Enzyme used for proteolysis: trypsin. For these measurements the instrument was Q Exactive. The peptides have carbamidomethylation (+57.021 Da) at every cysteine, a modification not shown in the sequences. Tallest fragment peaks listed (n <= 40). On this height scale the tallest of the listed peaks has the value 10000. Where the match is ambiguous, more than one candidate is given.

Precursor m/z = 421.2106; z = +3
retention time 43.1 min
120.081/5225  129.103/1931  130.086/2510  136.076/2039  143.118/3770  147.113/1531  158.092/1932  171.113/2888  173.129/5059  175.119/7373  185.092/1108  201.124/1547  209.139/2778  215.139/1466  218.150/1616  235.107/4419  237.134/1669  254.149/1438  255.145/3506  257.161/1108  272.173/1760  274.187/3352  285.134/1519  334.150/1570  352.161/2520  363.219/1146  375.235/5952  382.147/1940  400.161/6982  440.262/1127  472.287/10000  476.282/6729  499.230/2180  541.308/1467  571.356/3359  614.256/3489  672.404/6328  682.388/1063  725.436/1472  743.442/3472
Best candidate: DFHVDATTTVR
Estimated confidence: confident
PTMs: none; Chemical formula: C54H84N16O19; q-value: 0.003; Precursor neutral mass: 1260.610 Da; Order not fixed by the main ion series: D1-H3, A6-T7
Fragment ions: 120.081 [imm(F)], 158.092 [y1-NH3], 173.129 [TV-CO internal], 175.119 [y1], 201.124 [TV internal], 209.139 [HV-CO internal], 235.107 [a2], 237.134 [HV internal], 257.161 [y2-NH3], 274.187 [y2], 285.134 [FH internal], 352.161 [HVD internal], 375.235 [y3], 382.147 [b3-H2O], 400.161 [b3], 476.282 [y4], 499.230 [b4], 614.256 [b5]